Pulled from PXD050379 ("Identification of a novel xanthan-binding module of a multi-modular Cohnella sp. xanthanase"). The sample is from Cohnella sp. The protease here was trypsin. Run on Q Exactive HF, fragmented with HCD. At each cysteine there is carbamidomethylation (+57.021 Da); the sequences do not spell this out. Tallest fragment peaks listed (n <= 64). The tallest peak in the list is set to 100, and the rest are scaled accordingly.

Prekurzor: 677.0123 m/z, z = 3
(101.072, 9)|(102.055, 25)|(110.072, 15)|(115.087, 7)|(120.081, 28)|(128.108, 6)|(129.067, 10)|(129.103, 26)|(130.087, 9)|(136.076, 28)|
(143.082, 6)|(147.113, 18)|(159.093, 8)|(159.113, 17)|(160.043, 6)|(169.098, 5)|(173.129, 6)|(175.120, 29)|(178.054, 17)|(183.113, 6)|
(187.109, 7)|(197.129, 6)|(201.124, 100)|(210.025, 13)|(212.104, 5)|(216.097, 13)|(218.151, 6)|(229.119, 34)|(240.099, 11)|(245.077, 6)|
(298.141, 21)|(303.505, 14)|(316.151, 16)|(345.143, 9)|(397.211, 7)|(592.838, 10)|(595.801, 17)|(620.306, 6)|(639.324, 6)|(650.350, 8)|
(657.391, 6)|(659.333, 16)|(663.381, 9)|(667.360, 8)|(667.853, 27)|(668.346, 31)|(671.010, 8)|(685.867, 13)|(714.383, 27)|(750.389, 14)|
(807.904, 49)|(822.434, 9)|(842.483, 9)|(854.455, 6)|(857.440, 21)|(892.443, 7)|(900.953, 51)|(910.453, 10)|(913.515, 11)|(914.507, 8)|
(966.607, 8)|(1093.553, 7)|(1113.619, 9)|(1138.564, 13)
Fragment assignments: y1 +R at 175.120; y6 at 714.383; y7 +K at 842.483; y8 +A at 913.515; y10 +SL at 1113.619; y11++ +A at 592.838; y12++ +D at 650.350; y13++ +A at 685.867; y14++ +E at 750.389; y15++ +D at 807.904; y16++ +V at 857.440; y17++ +S at 900.953; b2 +DL at 229.119; b3 +S at 316.151; y17-NH3++ at 892.443; b3-H2O at 298.141; b4-H2O at 397.211; a2 at 201.124; prec-H2O+++ at 671.010; int. SV-CO at 159.113; int. SV-H2O at 169.098; int. SV at 187.109; int. DE at 245.077; int. ADAS at 345.143; Imm-E at 102.055
Rank 1: DLSVDEADASLAKPEEAIR - high, 99%
Modifications: none
Calculated monoisotopic mass: 2028.0011 Da
Error: +6.9 ppm
Backbone bonds with an ion: 12 of 18
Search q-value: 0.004